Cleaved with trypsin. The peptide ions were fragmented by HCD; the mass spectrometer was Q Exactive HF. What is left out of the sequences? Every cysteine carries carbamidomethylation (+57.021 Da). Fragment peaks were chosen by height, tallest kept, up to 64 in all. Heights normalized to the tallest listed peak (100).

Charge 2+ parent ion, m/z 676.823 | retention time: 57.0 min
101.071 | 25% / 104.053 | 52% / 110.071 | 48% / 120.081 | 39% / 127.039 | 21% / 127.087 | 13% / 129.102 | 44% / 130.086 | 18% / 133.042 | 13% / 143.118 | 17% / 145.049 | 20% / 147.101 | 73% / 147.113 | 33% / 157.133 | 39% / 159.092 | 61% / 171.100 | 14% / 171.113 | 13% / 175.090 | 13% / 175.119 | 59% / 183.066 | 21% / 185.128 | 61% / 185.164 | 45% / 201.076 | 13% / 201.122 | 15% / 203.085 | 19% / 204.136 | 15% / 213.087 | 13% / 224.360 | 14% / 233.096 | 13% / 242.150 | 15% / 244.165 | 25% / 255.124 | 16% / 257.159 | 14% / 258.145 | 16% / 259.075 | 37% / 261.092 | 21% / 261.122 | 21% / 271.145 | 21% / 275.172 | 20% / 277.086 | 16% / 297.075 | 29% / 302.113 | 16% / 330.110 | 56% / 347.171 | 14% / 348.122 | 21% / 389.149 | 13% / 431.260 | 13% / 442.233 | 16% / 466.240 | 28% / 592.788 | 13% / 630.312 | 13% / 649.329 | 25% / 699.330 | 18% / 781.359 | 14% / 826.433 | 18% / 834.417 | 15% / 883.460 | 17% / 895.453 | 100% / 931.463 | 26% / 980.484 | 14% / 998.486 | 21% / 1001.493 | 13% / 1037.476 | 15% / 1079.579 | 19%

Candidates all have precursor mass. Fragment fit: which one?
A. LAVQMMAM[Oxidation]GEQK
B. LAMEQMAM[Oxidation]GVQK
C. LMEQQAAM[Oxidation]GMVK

B, sequence LAMEQMAM[Oxidation]GVQK.

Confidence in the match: fairly confident
Competing matches: LAMEQM[Oxidation]AMGVQK - doubtful
Assignments, taking the likeliest candidate: 185.13 b2 | 104.05 imm. M | 129.10 y1-18 | 157.13 a2 | 147.11 y1 | 101.07 imm. Q | 649.33 y6 | 275.17 y2 | 130.09 y1-17 | 258.15 y2-17 | 1037.48 y9 | 257.16 y2-18 | 431.26 y4